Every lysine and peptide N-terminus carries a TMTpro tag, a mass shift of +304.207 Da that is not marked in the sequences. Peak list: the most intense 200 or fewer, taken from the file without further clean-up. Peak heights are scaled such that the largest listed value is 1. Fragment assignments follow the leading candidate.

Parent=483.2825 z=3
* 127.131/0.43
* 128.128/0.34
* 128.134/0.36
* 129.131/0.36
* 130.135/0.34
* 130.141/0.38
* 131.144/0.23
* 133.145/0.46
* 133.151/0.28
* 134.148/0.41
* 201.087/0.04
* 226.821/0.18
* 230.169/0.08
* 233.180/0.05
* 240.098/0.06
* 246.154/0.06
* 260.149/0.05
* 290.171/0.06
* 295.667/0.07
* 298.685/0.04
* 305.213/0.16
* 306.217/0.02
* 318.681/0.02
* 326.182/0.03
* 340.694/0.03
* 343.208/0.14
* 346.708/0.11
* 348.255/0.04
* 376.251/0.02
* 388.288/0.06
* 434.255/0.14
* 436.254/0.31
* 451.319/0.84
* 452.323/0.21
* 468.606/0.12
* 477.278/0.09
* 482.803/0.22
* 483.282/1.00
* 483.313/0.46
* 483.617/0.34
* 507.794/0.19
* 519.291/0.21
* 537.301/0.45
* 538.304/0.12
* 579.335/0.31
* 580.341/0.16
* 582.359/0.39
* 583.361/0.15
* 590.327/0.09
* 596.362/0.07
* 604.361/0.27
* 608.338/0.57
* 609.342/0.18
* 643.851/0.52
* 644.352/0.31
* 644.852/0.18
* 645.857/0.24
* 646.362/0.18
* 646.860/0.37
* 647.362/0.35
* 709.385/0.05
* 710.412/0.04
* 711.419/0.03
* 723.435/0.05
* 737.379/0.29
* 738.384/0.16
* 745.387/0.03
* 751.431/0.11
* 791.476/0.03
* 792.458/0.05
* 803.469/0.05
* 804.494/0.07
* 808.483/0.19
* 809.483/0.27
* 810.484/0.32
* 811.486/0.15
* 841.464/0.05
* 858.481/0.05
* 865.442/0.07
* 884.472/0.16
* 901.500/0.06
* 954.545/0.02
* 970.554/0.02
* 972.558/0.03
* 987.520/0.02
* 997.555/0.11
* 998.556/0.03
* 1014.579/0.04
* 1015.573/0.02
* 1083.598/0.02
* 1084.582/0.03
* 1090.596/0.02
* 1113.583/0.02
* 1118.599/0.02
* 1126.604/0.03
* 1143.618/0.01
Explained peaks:
- 246.154: y(2) +AR
- 343.208: y(3) +P
- 596.362: y(5) +PR
- 298.685: y(5)^2
- 901.500: y(8) +GFT
- 1014.579: y(9) +L
- 507.794: y(9)^2
- 434.255: b(1) +E
- 604.361: b(3) +LG
- 751.431: b(4) +F
- 326.182: y(3)-17
- 579.335: y(5)-17
- 290.171: y(5)-17^2
- 340.694: y(6)-17^2
- 884.472: y(8)-17
- 997.555: y(9)-17
- 723.435: a(4)
- 477.278: precursor-18^3
- 483.282: precursor^3
- 305.213: cleaved tag
- 127.131: reporter ion
- 128.128: reporter ion
- 128.134: reporter ion
- 129.131: reporter ion
- 130.135: reporter ion
- 130.141: reporter ion
- 131.144: reporter ion
- 133.145: reporter ion
- 133.151: reporter ion
- 134.148: reporter ion
- 306.217: cleaved tag isotope
- 483.617: precursor^3 isotope
- 580.341: y(5)-17 isotope
- 998.556: y(9)-17 isotope
Rank 1: ELGFTPRPAR
Confidence: almost certain, 99%
PTMs: only the fixed ones | Theoretical neutral mass: 1446.8268 Da | Error: -0.8 ppm | Protein: Dihydroflavonol-4-reductase (dfrA, Q6MRE5) | Taxon: Bdellovibrio bacteriovorus

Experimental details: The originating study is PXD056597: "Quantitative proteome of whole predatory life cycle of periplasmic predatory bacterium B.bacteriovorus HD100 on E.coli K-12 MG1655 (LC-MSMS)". Sample from Bdellovibrio bacteriovorus HD100. The sample: strain: HD100 and K-12 MG1655; material: cell pellet; genotype: wild type; medium: Ca/HEPES buffer. Proteolysis: trypsin. Instrument | Orbitrap Fusion Lumos.